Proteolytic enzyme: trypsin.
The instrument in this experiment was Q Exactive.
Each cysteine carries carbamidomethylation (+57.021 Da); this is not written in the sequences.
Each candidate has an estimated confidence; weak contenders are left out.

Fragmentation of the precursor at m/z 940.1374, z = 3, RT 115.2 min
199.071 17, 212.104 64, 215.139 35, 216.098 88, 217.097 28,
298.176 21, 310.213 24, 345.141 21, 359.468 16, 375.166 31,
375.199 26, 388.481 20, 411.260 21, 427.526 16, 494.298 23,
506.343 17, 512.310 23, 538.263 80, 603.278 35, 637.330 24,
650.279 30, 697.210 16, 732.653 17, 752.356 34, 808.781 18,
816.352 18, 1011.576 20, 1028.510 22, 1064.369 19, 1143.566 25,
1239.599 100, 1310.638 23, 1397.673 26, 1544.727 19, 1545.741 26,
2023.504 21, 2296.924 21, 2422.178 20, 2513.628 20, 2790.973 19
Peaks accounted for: b2-NH3 199.071; int PN 212.104; int IT 215.139; b2 216.098; int PSL 298.176; b3 345.141; int PNY 375.166; y3 375.199; int PSLI 411.260; int PSLIT 512.310; y4 538.263; int PNYLD 603.278; y5 637.330; b6 650.279; y6 752.356; b8-H2O 816.352; y8 1028.510; b11-H2O 1143.566; y10 1239.599; y11 1310.638; y12 1397.673; y13 1544.727; y13 iso1 1545.741
Hits:
* SQETGFPSLITIFSAPNYLDVYNNK: almost certain
Calculated mass: 2817.3861 Da; Explained intensity: 71%; Bonds covered: 12 of 24; Neutral mass: 2817.390 Da